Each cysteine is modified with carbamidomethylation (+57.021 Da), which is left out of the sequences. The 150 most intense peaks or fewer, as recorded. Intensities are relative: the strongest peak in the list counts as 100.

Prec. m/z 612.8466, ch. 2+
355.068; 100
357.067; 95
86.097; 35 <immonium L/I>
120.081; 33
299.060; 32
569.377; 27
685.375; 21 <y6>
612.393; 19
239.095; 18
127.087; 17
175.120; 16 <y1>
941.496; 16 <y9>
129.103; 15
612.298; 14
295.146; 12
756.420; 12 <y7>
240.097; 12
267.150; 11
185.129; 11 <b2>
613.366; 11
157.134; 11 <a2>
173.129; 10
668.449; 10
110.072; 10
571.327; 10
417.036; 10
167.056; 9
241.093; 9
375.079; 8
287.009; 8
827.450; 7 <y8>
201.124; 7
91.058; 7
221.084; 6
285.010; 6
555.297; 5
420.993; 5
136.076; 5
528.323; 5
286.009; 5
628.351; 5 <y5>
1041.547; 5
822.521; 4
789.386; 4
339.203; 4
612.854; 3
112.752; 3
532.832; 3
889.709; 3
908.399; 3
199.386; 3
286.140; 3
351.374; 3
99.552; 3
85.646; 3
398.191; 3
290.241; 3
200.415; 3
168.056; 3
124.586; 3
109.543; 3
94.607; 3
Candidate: ALVNAAGPWVAR
Confidence: confident
Mods: none
Formula: C56H89N17O14
Mass error: +0.9 ppm
Bonds covered: 7 of 11
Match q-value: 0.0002
Protein's organism: Pseudomonas aeruginosa
Precursor neutral mass: 1223.679 Da
Order not fixed by the main ion series: A1-L2, P8-A11

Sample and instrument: Derived from Pseudomonas aeruginosa BWHPSA046. Sample conditions: strain: PAO1; material: total cell lysate; extract: streptavidin enrichment of desthiobiotin-clicked proteins. Protein cleavage by trypsin. Spectrometer: Q Exactive Plus. The software merged each recognised isotope cluster into one peak at charge 1.